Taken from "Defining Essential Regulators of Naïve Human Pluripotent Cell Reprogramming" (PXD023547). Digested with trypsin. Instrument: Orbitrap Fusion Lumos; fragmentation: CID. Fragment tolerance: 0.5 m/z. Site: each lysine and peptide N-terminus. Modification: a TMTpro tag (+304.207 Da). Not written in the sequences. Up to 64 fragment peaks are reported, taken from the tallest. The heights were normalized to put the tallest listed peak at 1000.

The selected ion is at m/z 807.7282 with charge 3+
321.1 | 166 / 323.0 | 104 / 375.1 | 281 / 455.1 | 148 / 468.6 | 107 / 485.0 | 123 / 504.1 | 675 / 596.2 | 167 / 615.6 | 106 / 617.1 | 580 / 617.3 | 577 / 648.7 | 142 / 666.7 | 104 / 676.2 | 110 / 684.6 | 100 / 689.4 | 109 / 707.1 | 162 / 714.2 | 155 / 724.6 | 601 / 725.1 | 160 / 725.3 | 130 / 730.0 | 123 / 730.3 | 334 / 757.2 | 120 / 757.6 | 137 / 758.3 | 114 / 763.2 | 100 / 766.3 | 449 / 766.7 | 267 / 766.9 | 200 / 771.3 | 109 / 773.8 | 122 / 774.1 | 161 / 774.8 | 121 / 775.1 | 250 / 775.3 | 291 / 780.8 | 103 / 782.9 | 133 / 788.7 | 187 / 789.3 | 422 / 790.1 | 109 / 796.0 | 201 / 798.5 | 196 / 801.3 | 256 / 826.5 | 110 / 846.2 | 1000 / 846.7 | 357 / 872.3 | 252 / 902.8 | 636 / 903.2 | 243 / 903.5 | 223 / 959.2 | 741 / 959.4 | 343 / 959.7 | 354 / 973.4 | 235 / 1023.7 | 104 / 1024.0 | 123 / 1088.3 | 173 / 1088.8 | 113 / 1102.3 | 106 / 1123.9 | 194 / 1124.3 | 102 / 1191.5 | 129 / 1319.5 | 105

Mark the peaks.
y3 +EAR	375.1
y4 +E	504.1
y5 +L	617.1
y6 +L	730.3
y7 +A	801.3
y8 +A	872.3
y9 +T	973.4
y10 +E	1102.3
y11 2+ +Q	615.6
b3 +QQQ	689.4
b7	1191.5
b8 +Q	1319.5
b9 2+ +E	724.6
b10 2+ +T	775.3
b12 2+ +AA	846.2
b13 2+ +L	902.8
b14 2+ +L	959.2
b15 2+ +E	1024.0
b17 2+ +EA	1123.9
b10-H2O 2+	766.3

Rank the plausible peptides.
QQQEEDEQETAALLEEAR 99%

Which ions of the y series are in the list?
y3, y4, y5, y6, y7, y8, y9, y10 and y11.

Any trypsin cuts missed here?
Missed cleavages: none.

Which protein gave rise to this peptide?
Splicing factor YJU2 (YJU2, Q9BW85), residues 186 to 203.

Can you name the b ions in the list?
b3, b7, b8, b9, b10, b12, b13, b14, b15 and b17.